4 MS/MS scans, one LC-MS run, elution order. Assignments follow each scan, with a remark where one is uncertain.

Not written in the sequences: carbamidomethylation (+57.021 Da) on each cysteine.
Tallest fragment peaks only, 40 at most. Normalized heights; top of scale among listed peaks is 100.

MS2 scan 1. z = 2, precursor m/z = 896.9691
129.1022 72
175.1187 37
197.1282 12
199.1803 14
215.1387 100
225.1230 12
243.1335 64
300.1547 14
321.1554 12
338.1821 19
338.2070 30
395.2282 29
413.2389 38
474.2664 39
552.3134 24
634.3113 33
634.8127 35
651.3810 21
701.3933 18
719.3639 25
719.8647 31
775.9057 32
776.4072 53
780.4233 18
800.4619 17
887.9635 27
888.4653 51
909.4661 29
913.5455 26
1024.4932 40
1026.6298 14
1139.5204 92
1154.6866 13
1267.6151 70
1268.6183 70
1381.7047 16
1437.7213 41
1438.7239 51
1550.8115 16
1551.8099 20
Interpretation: EILGLKDDEEVTIYR
Est. probability: 0.99
Not ruled out: none close
Monoisotopic mass: 1791.9254 Da; Precursor error: -1.0 ppm; Protein match: Type II secretion system protein E (Cthe_1107, A3DEG0)
Assignments:
175.1187	y1
215.1387	a2
225.1230	b2-H2O
243.1335	b2
321.1554	y2-NH3
338.1821	y2
338.2070	b3-H2O
395.2282	b4-H2O
413.2389	b4
552.3134	y4
634.3113	y10(2+)
634.8127	y10(2+) iso1
651.3810	y5
719.3639	y12(2+)
719.8647	b13-NH3(2+)
775.9057	y13(2+)
776.4072	y13(2+) iso1
780.4233	y6
887.9635	prec-H2O(2+)
888.4653	prec-H2O(2+) iso1
909.4661	y7
1024.4932	y8
1139.5204	y9
1267.6151	y10
1268.6183	y10 iso1
1437.7213	y12
1438.7239	b13-NH3
1550.8115	y13
1551.8099	y13 iso1
Looks chimeric with: LINNGQQILVQVPTTR [z=2] - y4 474.2664, y6 701.3933, y7 800.4619, y8 913.5455, y9 1026.6298, y10 1154.6866

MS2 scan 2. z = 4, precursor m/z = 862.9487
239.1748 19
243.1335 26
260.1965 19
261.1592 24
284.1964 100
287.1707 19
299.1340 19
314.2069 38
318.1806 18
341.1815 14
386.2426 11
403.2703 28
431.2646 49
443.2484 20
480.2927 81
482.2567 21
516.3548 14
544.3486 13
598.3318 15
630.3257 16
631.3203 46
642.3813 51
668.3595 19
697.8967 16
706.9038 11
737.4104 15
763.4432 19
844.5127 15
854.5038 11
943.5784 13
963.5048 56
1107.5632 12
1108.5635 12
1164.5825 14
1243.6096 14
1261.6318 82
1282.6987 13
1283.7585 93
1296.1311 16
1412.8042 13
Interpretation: GLLYIGTGVSGGEEGALKGPSLMPGGSPEAWPHVK
Est. probability: 0.60
Not ruled out: something else (0.40)
Assignments:
284.1964	b3
299.1340	int(PGGS)
480.2927	y4
482.2567	y8(2+)
631.3203	y12(2+)
737.4104	y6
963.5048	y8
1107.5632	y10
1108.5635	y10 iso1
1164.5825	y11
1261.6318	y12

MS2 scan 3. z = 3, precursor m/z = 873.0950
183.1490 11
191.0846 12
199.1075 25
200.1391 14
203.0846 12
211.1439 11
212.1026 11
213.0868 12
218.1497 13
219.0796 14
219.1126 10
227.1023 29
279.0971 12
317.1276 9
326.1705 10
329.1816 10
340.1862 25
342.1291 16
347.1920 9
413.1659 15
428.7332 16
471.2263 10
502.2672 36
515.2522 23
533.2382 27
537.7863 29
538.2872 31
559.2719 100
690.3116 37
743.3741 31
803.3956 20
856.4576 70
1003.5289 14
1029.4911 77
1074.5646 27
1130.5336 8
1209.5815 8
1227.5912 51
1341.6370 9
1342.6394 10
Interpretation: SMAKDPIIFAMANPTPEIMPDEAK
Est. probability: 0.99
Not ruled out: none close
Monoisotopic mass: 2616.2638 Da; Precursor error: -0.2 ppm; Protein match: Malic protein NAD-binding protein (Cthe_0344, A3DCA3)
Assignments:
183.1490	int(PI-CO)
191.0846	a2
199.1075	int(PT)
200.1391	y2-H2O
203.0846	int(MA)
211.1439	int(PI)
212.1026	int(NP)
213.0868	int(DP)
218.1497	y2
219.0796	b2
219.1126	int(FA)
227.1023	int(PE)
317.1276	int(MAN)
326.1705	int(DPI)
329.1816	y3-H2O
340.1862	int(PEI)
342.1291	int(PDE)
347.1920	y3
413.1659	int(PDEA)
428.7332	b8(2+)
471.2263	int(PEIM)
502.2672	b9(2+)
515.2522	y9(2+)
533.2382	b5
537.7863	b10(2+)
538.2872	int(PTPEI)
559.2719	y5
690.3116	y6
743.3741	b7
803.3956	y7
856.4576	b8
1003.5289	b9
1029.4911	y9
1074.5646	b10
1130.5336	y10
1209.5815	y11-H2O
1227.5912	y11
1341.6370	y12
1342.6394	y12 iso1

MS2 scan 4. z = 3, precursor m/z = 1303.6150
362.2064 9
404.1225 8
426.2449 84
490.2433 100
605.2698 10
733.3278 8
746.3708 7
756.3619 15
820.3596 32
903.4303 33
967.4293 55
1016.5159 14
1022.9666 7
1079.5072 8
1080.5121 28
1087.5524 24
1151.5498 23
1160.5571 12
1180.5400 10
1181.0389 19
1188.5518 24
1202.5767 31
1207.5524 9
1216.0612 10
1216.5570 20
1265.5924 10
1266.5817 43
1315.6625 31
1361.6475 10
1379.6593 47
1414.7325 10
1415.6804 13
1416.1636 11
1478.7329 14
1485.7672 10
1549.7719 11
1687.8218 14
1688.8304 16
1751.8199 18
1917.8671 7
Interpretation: LFTSESVTEGHPDKICDQISDAVLDAIFSQDPM[Oxidation]AR
Est. probability: 0.90
Not ruled out: none close
Monoisotopic mass: 3907.8244 Da; Precursor error: -0.3 ppm; Protein match: S-adenosylmethionine synthase (metK, A3DHM4)
Assignments:
362.2064	b3
404.1225	int(CDQ)
426.2449	y4-CH4SO
490.2433	y4
605.2698	y5
733.3278	y6
746.3708	b7-H2O
756.3619	y7-CH4SO
820.3596	y7
903.4303	y8-CH4SO
967.4293	y8
1016.5159	y9-CH4SO
1022.9666	b18(2+)
1079.5072	b19(2+)
1080.5121	y9
1087.5524	y10-CH4SO
1151.5498	y10
1160.5571	a11
1180.5400	b21(2+)
1181.0389	b21(2+) iso1
1188.5518	b11
1202.5767	y11-CH4SO
1207.5524	b22-NH3(2+)
1216.0612	b22(2+)
1216.5570	b22(2+) iso1
1265.5924	b23(2+)
1266.5817	y11
1315.6625	y12-CH4SO
1361.6475	y12-H2O
1379.6593	y12
1414.7325	y13-CH4SO
1478.7329	y13
1485.7672	y14-CH4SO
1549.7719	y14
1687.8218	y16-CH4SO
1688.8304	y16-CH4SO iso1
1751.8199	y16

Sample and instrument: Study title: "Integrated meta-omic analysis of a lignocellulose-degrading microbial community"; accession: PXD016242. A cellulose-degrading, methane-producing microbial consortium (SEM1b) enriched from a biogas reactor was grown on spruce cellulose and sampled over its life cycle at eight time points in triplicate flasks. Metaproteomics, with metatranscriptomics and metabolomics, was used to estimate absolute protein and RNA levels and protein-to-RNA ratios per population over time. Recorded for this sample: organism: SEM1b microbial consortium (Ruminiclostridium thermocellum, Coprothermobacter proteolyticus, Methanothermobacter thermautotrophicus and others); material: cells from culture; medium: spruce cellulose medium; time: 13 h. Cleavage enzyme: trypsin. Measured on Q Exactive (HCD).